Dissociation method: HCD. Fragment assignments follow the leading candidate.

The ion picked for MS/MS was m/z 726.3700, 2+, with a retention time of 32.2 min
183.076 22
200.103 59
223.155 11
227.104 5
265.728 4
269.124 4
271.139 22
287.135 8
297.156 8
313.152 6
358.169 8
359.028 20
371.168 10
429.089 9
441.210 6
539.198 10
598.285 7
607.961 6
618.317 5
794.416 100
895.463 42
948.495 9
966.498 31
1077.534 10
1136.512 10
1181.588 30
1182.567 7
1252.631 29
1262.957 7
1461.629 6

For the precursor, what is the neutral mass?
The calculation (m/z − 1.00728) × 2 returns 1450.725 Da.

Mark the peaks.
183.076 is b2-NH3, 200.103 is b2, 269.124 is int. QAS-H2O, 271.139 is b3, 287.135 is int. QAS, 358.169 is b4, 371.168 is y3, 598.285 is y5, 794.416 is y7, 895.463 is y8, 948.495 is y9-H2O, 966.498 is y9, 1077.534 is y10-NH3, 1181.588 is y11, 1252.631 is y12

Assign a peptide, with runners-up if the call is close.
#1 AQASQATPVNLTNH (confidence 0.99)

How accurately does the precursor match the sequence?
+6.2 ppm, based on a calculated m/z of 726.3655.